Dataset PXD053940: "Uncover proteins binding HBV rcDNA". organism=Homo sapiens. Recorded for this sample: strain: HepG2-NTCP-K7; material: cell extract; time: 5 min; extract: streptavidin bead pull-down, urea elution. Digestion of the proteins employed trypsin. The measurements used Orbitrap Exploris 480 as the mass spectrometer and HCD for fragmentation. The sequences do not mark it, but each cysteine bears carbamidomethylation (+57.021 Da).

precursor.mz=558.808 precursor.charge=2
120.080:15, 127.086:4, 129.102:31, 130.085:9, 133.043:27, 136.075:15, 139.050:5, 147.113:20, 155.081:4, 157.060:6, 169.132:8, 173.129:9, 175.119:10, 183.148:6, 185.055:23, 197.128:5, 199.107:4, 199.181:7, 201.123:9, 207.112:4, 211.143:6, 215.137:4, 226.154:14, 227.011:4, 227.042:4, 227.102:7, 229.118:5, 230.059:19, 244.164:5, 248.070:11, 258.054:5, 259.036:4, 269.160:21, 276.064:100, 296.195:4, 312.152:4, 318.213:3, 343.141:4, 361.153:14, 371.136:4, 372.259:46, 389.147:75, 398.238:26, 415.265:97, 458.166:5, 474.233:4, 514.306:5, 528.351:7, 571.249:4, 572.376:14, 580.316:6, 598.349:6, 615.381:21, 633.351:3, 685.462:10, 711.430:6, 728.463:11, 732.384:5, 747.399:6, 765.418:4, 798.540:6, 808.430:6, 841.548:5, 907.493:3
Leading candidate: CDLISIPK(carb)K
Posterior probability: 90%
Close rivals: none
Bonds covered: 7 of 8
Source protein: Coronin-1C (CORO1C, Q9ULV4)
Organism: Homo sapiens
Neutral mass: 1115.601 Da
Order not shown by the fragments: C1-D2
Annotated peaks: 147.113: y1+, 318.213: y2+, 415.265: y3+, 528.351: y4+, 615.381: y5+, 728.463: y6+, 841.548: y7+, 276.064: b2+, 389.147: b3+, 129.102: y1-H2O+, 130.085: y1-NH3+, 398.238: y3-NH3+, 598.349: y5-NH3+, 258.054: b2-H2O+, 371.136: b3-H2O+, 571.249: b5-H2O+, 133.043: a1+, 248.070: a2+, 361.153: a3+, 173.129: int(IS-CO), 183.148: int(IP-CO), 201.123: int(IS), 211.143: int(IP), 229.118: int(DL), 269.160: int(PK(carb))